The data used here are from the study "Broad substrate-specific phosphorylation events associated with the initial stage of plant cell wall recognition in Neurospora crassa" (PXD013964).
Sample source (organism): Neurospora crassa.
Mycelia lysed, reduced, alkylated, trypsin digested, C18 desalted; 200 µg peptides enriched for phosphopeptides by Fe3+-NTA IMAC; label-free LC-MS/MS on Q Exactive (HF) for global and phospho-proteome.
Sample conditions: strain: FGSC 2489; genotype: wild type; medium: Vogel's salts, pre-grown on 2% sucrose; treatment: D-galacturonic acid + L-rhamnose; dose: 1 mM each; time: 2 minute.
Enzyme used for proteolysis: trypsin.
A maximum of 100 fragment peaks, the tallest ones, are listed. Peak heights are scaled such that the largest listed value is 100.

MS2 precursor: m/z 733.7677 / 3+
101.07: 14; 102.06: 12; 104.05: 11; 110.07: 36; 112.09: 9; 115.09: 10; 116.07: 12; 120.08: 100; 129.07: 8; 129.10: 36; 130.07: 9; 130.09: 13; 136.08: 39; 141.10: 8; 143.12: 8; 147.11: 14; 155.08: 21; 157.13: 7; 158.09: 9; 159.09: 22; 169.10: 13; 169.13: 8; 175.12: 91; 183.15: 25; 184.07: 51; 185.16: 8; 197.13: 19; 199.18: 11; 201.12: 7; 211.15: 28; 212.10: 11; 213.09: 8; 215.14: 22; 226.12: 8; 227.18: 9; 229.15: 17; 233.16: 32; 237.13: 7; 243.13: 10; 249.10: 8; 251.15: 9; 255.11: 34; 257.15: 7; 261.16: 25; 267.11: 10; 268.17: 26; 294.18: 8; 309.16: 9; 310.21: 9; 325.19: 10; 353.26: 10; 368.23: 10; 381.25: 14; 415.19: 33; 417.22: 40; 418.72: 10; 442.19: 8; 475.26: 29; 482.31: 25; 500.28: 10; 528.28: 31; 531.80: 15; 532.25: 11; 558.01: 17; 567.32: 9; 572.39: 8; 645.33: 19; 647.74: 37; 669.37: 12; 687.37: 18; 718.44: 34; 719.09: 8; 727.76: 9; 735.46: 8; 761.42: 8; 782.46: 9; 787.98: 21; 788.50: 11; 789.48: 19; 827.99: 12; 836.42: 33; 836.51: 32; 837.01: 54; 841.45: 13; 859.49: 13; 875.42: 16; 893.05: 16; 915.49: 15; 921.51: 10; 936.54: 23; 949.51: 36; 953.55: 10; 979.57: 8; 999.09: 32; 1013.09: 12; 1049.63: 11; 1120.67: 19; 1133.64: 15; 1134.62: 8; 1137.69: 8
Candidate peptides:
- [Acetyl]-TDRLPPNLLALFAPRPPLR, probability 99%
PTMs: acetylation on the N-terminus; Chemical formula: C102H167N29O25; Theoretical neutral mass: 2198.2688 Da; Precursor mass error: +5.7 ppm; Matched intensity: 46%; Source protein: RRM domain-containing protein (NCU07548, Q7S301); Observed mass: 2198.281 Da; Stretches of unproven order: T1-D2, P6-N7, F12-A13, P14-R15, P16-L18
Interpreted peaks: 112.09 is immonium R-NH3; 116.07 is a1; 120.08 is immonium F; 158.09 is y1-NH3; 175.12 is y1; 309.16 is int(PPN); 325.19 is int(PNL); 368.23 is y6²⁺; 415.19 is b3; 418.72 is b7²⁺; 475.26 is b8²⁺; 482.31 is y4; 500.28 is a4; 528.28 is b4; 531.80 is b9²⁺; 567.32 is b10²⁺; 647.74 is y17³⁺; 718.44 is y6-NH3; 727.76 is precursor-H2O³⁺; 735.46 is y6; 787.98 is y14²⁺; 789.48 is y7-NH3; 827.99 is y15-NH3²⁺; 836.42 is b7; 836.51 is y15²⁺; 837.01 is y15²⁺ isotope; 859.49 is b15²⁺; 893.05 is y16²⁺; 921.51 is a8; 936.54 is y8-NH3; 949.51 is b8; 953.55 is y8; 1013.09 is b18²⁺; 1049.63 is y9-NH3; 1120.67 is y10-NH3; 1133.64 is b10; 1137.69 is y10